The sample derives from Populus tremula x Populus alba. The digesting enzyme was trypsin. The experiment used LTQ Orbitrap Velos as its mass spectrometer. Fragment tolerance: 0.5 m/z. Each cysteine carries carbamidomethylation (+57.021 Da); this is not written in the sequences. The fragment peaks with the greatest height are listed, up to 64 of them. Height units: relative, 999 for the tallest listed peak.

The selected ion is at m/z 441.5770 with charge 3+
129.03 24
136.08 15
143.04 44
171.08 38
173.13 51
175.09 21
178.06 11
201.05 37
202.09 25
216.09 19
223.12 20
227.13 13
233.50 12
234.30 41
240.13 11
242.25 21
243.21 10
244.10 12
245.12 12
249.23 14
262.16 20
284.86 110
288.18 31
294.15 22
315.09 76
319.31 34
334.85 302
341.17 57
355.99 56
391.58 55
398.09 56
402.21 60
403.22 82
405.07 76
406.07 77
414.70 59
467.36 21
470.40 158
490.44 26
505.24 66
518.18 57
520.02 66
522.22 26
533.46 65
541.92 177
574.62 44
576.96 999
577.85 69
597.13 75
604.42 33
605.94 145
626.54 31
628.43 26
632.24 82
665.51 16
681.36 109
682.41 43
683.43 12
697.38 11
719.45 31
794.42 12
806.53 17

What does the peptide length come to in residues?
13 residues in total.

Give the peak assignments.
175.09 = y1 | 319.31 = y3 | 505.24 = y5 | 604.42 = y6 | 470.40 = y9++ | 520.02 = y10++ | 576.96 = y11++ | 626.54 = y12++ | 171.08 = b2 | 719.45 = b7 | 467.36 = b9++

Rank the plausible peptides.
AVNVVHVVDASGR
Assignment confidence: very strong, 99%

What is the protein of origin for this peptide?
Uncharacterized protein (POPTR_008G039400v4, A0ACC0SJK1, Populus trichocarpa), residues 687 to 699 (shared; other genes: 2).